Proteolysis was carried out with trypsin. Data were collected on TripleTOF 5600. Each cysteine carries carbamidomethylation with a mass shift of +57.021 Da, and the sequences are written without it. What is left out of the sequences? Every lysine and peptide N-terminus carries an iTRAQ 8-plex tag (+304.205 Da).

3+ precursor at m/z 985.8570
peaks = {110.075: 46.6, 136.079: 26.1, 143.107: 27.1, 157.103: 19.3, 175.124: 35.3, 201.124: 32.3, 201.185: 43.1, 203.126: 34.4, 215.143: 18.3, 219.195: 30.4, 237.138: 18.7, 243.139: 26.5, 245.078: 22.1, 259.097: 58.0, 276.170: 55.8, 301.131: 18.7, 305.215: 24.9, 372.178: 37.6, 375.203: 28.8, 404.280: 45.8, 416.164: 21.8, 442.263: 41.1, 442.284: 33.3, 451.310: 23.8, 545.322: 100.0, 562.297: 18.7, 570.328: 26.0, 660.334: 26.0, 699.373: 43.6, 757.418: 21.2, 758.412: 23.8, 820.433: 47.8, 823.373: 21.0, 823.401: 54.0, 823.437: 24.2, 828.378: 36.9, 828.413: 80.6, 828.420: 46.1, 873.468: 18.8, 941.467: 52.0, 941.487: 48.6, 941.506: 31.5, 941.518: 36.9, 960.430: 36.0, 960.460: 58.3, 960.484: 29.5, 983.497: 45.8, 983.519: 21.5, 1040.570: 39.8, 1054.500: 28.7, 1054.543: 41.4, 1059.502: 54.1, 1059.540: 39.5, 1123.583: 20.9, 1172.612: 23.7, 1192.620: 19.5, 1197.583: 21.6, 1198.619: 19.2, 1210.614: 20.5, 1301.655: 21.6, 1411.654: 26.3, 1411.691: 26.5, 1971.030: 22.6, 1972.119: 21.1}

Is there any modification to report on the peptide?
No, none to report.

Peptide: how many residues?
The peptide is 22 residues long.

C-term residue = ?
Arginine, i.e. R.

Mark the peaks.
442.263 = b1, 545.322 = y4, 562.297 = b7-H2O++, 570.328 = b2, 660.334 = y5, 699.373 = b3, 823.401 = y6, 828.413 = b4, 941.506 = b5, 960.460 = y7, 1040.570 = b6, 1059.540 = y8, 1123.583 = b7-H2O, 1172.612 = y9, 1197.583 = b18-NH3++, 1210.614 = b8-H2O, 1301.655 = y10

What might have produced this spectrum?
{"HQEELVTSPSLEEIVHYDLWAR": "99%"}

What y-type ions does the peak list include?
y4, y5, y6, y7, y8, y9 and y10.

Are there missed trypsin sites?
It has none.

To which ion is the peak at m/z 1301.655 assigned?
That peak, m/z 1301.655, is y10: the last 10 residues (EIVHYDLWAR), charge 1+.

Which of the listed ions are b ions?
b1, b2, b3, b4, b5 and b6.